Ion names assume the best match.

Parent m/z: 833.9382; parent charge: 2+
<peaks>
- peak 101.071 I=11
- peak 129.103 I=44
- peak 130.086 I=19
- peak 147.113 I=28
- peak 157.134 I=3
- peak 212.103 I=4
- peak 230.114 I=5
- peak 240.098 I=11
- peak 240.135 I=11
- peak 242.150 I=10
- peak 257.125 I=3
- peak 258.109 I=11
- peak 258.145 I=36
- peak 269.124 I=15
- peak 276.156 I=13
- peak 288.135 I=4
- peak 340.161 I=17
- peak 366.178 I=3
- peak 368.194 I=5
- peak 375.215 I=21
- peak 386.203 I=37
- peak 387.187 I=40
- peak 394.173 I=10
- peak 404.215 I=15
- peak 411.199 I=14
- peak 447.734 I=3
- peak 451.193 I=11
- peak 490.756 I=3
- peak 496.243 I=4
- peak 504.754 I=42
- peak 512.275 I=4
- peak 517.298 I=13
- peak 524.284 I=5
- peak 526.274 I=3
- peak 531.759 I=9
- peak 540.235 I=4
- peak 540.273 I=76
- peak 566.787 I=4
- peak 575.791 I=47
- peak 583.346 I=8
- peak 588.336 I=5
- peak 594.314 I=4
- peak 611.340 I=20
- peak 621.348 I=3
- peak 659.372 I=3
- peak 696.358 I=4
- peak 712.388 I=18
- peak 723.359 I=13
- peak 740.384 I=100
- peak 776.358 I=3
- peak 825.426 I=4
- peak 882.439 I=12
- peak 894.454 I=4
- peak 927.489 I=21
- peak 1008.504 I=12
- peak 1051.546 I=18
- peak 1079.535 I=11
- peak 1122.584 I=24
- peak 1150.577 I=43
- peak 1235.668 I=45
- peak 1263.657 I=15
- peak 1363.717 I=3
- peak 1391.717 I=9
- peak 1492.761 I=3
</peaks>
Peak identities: {"101.071": "imm Q", "129.103": "y_1-H2O", "130.086": "y_1-NH3", "147.113": "y_1", "230.114": "int(QE-CO)", "240.098": "int(QE-H2O)", "242.150": "int(IQ)", "257.125": "int(NAA)", "258.109": "int(QE)", "258.145": "y_2-H2O", "269.124": "int(PGN)", "276.156": "y_2", "340.161": "int(PGNA)", "366.178": "int(HVE)", "375.215": "b_3", "386.203": "y_3-H2O", "387.187": "y_3-NH3", "404.215": "y_3", "411.199": "int(PGNAA)", "447.734": "b_8^2", "496.243": "b_9-NH3^2", "504.754": "b_9^2", "512.275": "b_4", "517.298": "y_4", "524.284": "int(PGNAAI)", "531.759": "b_10-NH3^2", "540.273": "b_10^2", "566.787": "b_11-H2O^2", "575.791": "b_11^2", "583.346": "a_5", "588.336": "y_5", "594.314": "b_5-NH3", "611.340": "b_5", "659.372": "y_6", "696.358": "b_13^2", "712.388": "a_6", "723.359": "b_6-NH3", "740.384": "b_6", "825.426": "parent-NH3^2", "894.454": "b_8", "927.489": "y_9", "1008.504": "b_9", "1051.546": "a_10", "1079.535": "b_10", "1122.584": "a_11", "1150.577": "b_11", "1235.668": "a_12", "1263.657": "b_12", "1363.717": "a_13", "1391.717": "b_13"}
Proposed peptide: FARHVEPGNAAIQEK - firm
Modifications: none
Precursor mass error: +1.9 ppm
Matched intensity: 92%
Cleavages seen: 11 of 14
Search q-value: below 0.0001
Taxon: Mus musculus

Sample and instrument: Taxonomy: Mus musculus. Sample details: fraction: SAX fraction pH 11. Protease used: trypsin. The method of fragmentation was HCD.